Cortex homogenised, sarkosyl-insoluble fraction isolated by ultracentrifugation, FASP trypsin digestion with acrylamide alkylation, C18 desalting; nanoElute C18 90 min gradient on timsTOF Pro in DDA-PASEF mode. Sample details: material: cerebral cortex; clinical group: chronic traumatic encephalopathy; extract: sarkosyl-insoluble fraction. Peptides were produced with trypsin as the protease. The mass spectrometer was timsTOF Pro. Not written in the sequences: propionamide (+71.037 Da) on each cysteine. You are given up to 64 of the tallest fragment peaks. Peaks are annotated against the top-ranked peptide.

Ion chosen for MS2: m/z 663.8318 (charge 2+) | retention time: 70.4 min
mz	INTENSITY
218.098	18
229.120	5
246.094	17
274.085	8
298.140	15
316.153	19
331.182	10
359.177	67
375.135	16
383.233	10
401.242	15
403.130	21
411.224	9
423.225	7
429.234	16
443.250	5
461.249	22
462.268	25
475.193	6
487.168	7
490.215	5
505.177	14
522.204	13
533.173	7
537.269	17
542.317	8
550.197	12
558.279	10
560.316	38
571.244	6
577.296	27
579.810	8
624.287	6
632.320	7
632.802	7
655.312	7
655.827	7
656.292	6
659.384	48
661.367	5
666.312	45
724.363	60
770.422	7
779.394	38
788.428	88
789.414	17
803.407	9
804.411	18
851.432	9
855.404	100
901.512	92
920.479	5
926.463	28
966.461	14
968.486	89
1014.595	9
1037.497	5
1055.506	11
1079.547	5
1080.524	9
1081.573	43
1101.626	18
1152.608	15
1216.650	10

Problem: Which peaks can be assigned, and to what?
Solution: 462.268 = y_4, 577.296 = y_5, 724.363 = y_6, 855.404 = y_7, 968.486 = y_8, 1081.573 = y_9, 1152.608 = y_10, 246.094 = b_2, 359.177 = b_3, 218.098 = a_2, 331.182 = a_3, 655.312 = prec-NH3(2+), 298.140 = internal DVT-H2O, 316.153 = internal DVT

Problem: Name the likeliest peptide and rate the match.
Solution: {"CAIIMFDVTSR": "almost certain"}

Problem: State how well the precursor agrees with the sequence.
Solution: The deviation from the calculated m/z of 663.8309 is +1.4 ppm.